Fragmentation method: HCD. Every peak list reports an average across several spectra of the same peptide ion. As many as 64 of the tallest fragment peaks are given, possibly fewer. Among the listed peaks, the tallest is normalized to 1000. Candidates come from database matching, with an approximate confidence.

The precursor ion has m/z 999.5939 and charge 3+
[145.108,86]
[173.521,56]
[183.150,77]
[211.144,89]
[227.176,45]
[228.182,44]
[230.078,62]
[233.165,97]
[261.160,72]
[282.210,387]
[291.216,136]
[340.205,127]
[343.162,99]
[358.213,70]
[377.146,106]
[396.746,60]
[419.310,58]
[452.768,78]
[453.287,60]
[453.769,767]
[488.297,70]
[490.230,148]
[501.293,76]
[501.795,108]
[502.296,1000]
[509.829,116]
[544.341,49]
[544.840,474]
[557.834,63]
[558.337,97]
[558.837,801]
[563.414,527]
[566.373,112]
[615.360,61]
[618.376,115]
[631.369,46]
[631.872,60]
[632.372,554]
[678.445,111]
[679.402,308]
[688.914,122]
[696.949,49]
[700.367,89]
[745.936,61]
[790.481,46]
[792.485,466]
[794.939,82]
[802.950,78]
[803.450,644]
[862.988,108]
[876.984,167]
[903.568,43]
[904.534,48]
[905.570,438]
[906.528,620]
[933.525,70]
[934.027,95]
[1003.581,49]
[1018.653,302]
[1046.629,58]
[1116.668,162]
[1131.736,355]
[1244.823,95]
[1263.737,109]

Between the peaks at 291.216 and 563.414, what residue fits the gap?
Difference 272.198, in line with lysine (K) with an iTRAQ 4-plex tag (residue mass 272.197).

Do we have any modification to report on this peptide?
Yes, report an iTRAQ 4-plex tag on the N-terminus, an iTRAQ 4-plex tag on K2, an iTRAQ 4-plex tag on K19 and an iTRAQ 4-plex tag on K20.

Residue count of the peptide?
20 residues.

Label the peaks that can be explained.
291.22,y1
563.41,y2
282.21,y2 2+
678.45,y3
905.57,y5
453.29,y5 2+
1018.65,y6
509.83,y6 2+
1131.74,y7
566.37,y7 2+
1244.82,y8
679.40,b3
340.21,b3 2+
792.49,b4
396.75,b4 2+
906.53,b5
453.77,b5 2+
1003.58,b6
502.30,b6 2+
1116.67,b7
558.84,b7 2+
1263.74,b8
632.37,b8 2+
688.91,b9 2+
745.94,b10 2+
803.45,b11 2+
876.98,b12 2+
933.53,b13 2+
794.94,b11-NH3 2+
183.15,internal-PL-CO
211.14,internal-PL
227.18,internal-IL
230.08,internal-ND
233.17,internal-LF-CO
261.16,internal-LF
343.16,internal-DIN
358.21,internal-PLF
377.15,internal-NDF
490.23,internal-FIND
615.36,internal-K(+144.10)DIN
700.37,internal-PLFIND
145.11,intact tag
934.03,b13 2+ iso1

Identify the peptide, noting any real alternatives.
(+144.10)-FK(+144.10)DINPLFINDFILILNDK(+144.10)K(+144.10), firm, 99%

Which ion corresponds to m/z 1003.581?
The m/z 1003.581 peak is b6, meaning the first 6 residues (FKDINP), charge 1+.

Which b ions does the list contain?
b3, b4, b5, b6, b7, b8, b9, b10, b11, b12 and b13.

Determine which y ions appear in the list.
y1, y2, y3, y5, y6, y7 and y8.